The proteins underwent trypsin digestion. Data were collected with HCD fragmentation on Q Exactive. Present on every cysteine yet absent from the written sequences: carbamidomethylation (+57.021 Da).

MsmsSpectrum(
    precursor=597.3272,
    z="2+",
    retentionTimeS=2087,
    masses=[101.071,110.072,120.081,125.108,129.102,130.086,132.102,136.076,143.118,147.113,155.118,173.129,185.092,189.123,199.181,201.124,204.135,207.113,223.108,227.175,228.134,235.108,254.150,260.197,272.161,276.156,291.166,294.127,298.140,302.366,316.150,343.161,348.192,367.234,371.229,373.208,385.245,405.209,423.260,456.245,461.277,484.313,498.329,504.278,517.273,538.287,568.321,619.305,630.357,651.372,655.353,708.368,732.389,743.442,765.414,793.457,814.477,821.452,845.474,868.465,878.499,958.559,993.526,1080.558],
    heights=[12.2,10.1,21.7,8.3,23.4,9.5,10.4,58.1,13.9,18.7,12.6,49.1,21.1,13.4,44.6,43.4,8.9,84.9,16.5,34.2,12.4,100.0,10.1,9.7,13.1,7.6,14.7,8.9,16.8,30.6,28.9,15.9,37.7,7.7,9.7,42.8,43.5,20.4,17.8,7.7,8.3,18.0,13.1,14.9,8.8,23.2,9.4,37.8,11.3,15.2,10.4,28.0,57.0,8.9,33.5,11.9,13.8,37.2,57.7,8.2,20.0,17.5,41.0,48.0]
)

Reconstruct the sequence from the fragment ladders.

Precursor record: m/z 597.3272 | charge 2+ | neutral mass 1192.640 Da.

y series, C-terminal residue first, counted from water plus a proton (19.018):
y1 147.113: +128.095 = K
y2 260.197: +113.084 = L/I
y3 423.260: +163.063 = Y
y4 538.287: +115.027 = D
y5 651.372: +113.085 = L/I
y6 765.414: +114.042 = N
y7 878.499: +113.085 = L/I
y8 993.526: +115.027 = D
y9 1080.558: +87.032 = S
From the last y ion to the intact peptide (MH+): 113.09 = L/I

b series | from N-terminus | start H+ (1.007):
b2 201.124: +200.117 = a mass that would fit L/I + S, or T + V
b3 316.150: +115.026 = D

With a calculated mass of 1192.634 Da, LSDLNIDYLK is the matched peptide. The mass differences alone cannot distinguish L from I.

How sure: 99%
Peak labels: 147.113 (y(1)+), 260.197 (y(2)+), 423.260 (y(3)+), 538.287 (y(4)+), 651.372 (y(5)+), 765.414 (y(6)+), 878.499 (y(7)+), 993.526 (y(8)+), 1080.558 (y(9)+), 201.124 (b(2)+), 316.150 (b(3)+), 129.102 (y(1)-H2O+), 130.086 (y(1)-NH3+), 298.140 (b(3)-H2O+), 173.129 (a(2)+), 343.161 (internal DLN), 456.245 (internal DLNI), 136.076 (Y immonium)